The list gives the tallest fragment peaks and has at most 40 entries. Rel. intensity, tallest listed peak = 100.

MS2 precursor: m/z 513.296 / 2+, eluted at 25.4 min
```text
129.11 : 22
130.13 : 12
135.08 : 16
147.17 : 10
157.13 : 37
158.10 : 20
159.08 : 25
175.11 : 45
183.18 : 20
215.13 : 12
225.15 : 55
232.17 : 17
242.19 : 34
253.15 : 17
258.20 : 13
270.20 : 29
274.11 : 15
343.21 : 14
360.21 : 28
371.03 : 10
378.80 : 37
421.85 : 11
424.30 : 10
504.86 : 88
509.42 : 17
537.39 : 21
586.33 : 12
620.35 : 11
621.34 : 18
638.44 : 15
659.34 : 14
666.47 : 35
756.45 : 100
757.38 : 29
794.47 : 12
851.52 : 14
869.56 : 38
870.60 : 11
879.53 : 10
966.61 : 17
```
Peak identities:
a1	129.11
y1-H2O	157.13
y1	175.11
y2-NH3	215.13
y2	232.17
a2	242.19
b2-NH3	253.15
b2	270.20
y3-NH3	343.21
y3	360.21
y7++	378.80
b4	424.30
a5	509.42
b5	537.39
a6	638.44
y6	659.34
b6	666.47
y7	756.45
y7 isotope	757.38
b7	794.47
b8	851.52
y8	869.56
y8 isotope	870.60
ID: RIPGIEQGR, firm
Mods: none; Intensity explained: 63%; Backbone bonds with an ion: 8 of 8; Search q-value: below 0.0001; Species: Mycolicibacterium smegmatis; Order taken from the database: none

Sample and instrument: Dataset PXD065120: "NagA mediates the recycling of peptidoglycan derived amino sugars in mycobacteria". Organism: Mycolicibacterium smegmatis. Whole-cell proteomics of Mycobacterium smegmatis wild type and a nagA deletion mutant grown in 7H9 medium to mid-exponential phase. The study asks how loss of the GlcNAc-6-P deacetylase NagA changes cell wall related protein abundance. The sample: material: whole cells; medium: Middlebrook 7H9; time: mid-exponential phase (OD600 0.8); genotype: wild type. Cleavage enzyme: trypsin. Instrument | Orbitrap Fusion. Expect fragment mass errors of up to 0.5 m/z.